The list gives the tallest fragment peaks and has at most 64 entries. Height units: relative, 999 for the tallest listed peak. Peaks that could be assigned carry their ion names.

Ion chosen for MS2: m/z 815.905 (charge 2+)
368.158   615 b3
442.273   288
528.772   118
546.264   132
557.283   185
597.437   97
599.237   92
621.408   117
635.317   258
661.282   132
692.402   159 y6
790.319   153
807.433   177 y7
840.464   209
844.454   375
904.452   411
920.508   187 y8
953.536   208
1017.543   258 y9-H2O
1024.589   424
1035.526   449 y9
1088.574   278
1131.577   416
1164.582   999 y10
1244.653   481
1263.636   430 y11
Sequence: YGFVEDIDSFTIPK (strong)
Mods: none
Elemental formula: C77H111N15O24
Calculated mass: 1629.7926 Da
Share of listed intensity explained: 43%
Cleavages seen: 6 of 13
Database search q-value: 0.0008
Order taken from the database: Y1-F3, S9-K14
Apparently also in the isolation window: RSVYEPLQTGLIAIDSM(+15.99)IPIGR [z=3] - b5 635.317, y8 904.452, y10 1088.574, b10 1131.577

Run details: The sample comes from Arabidopsis thaliana. Conditions of this sample: material: rosette leaf, StrepTactin affinity eluate. The protease here was trypsin. Recorded on Q Exactive.